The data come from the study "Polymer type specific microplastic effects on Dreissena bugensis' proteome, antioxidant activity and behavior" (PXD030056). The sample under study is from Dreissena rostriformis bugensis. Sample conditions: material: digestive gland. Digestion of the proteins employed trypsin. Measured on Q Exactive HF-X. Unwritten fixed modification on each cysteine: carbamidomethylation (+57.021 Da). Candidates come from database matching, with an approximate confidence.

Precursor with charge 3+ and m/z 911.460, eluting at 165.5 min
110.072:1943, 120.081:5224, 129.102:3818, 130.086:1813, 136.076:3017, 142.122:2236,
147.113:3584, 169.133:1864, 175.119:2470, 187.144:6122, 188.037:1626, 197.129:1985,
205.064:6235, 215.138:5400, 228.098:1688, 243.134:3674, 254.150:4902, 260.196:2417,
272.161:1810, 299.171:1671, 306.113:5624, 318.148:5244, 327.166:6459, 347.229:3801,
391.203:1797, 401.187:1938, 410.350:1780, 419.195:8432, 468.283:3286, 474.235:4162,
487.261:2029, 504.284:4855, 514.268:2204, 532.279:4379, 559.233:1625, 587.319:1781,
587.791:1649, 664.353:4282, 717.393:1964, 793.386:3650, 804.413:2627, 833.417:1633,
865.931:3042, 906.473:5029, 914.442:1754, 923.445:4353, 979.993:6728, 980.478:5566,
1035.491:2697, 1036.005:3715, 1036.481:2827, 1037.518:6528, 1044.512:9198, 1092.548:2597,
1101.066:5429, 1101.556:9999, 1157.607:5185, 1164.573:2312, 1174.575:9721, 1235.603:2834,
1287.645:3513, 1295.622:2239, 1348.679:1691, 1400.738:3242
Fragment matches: immonium H at 110.072 | y1-H2O at 129.102 | y1-NH3 at 130.086 | y1 at 147.113 | a2 at 187.144 | b2-H2O at 197.129 | internal GM(+15.99) at 205.064 | b2 at 215.138 | internal LE at 243.134 | b3-H2O at 254.150 | y2 at 260.196 | b3 at 272.161 | internal TGM(+15.99) at 306.113 | internal GM(+15.99)L at 318.148 | y3 at 347.229 | a4 at 391.203 | b4-H2O at 401.187 | b4 at 419.195 | b5-CH4SO at 468.283 | a5 at 504.284 | b5-H2O at 514.268 | b5 at 532.279 | y10++ at 587.791 | y6 at 664.353 | y7 at 793.386 | y15++ at 865.931 | y8 at 906.473 | y16-H2O++ at 914.442 | y16++ at 923.445 | y17++ at 979.993 | y18-H2O++ at 1035.491 | y18-NH3++ at 1036.005 | y9 at 1037.518 | y18++ at 1044.512 | y19-NH3++ at 1092.548 | y19++ at 1101.066 | y20++ at 1157.607 | y10 at 1174.575 | y11 at 1287.645 | y12 at 1400.738
Interpretation: ITGM(+15.99)LLEIDNSELLHMLESTESLK, almost certain, 99%
Elemental formula: C117H198N28O42S2 | Cleavages seen: 18 of 23 | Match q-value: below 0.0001 | Measured neutral mass: 2731.358 Da